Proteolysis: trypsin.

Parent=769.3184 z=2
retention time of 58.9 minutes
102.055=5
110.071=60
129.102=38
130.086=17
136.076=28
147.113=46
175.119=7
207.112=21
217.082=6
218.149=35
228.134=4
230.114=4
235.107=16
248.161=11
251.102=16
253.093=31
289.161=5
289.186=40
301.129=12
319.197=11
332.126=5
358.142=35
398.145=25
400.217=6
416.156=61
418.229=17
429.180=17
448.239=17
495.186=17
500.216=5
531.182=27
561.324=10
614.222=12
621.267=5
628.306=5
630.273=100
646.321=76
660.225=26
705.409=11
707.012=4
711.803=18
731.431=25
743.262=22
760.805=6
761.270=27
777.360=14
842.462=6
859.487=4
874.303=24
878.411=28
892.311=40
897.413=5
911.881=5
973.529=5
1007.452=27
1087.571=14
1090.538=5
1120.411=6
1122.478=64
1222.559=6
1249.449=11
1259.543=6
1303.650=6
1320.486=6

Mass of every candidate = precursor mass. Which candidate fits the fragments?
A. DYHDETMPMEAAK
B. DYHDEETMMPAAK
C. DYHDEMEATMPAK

Answer: A (DYHDETMPMEAAK). Matched b and y ions per candidate: 21 for A, 14 for B and 12 for C.

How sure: firm, 99%
What each peak is:
| m/z | ion |
|---|---|
| 102.06 | imm(E) |
| 110.07 | imm(H) |
| 129.10 | y1-H2O |
| 130.09 | y1-NH3 |
| 136.08 | imm(Y) |
| 147.11 | y1 |
| 218.15 | y2 |
| 251.10 | a2 |
| 253.09 | int HD |
| 289.19 | y3 |
| 301.13 | int YH |
| 332.13 | int MEA |
| 358.14 | int PME |
| 398.15 | b3-H2O |
| 400.22 | y4-H2O |
| 416.16 | b3 |
| 418.23 | y4 |
| 429.18 | int PMEA |
| 495.19 | b8 2+ |
| 500.22 | int PMEAA |
| 531.18 | b4 |
| 621.27 | y11-H2O 2+ |
| 628.31 | y6-H2O |
| 630.27 | y11 2+ |
| 646.32 | y6 |
| 660.23 | b5 |
| 711.80 | y12 2+ |
| 743.26 | b6-H2O |
| 760.81 | p-NH3 2+ |
| 761.27 | b6 |
| 777.36 | y7 |
| 874.30 | b7-H2O |
| 878.41 | y8 |
| 892.31 | b7 |
| 1007.45 | y9 |
| 1120.41 | b9 |
| 1122.48 | y10 |
| 1249.45 | b10 |
| 1259.54 | y11 |
| 1320.49 | b11 |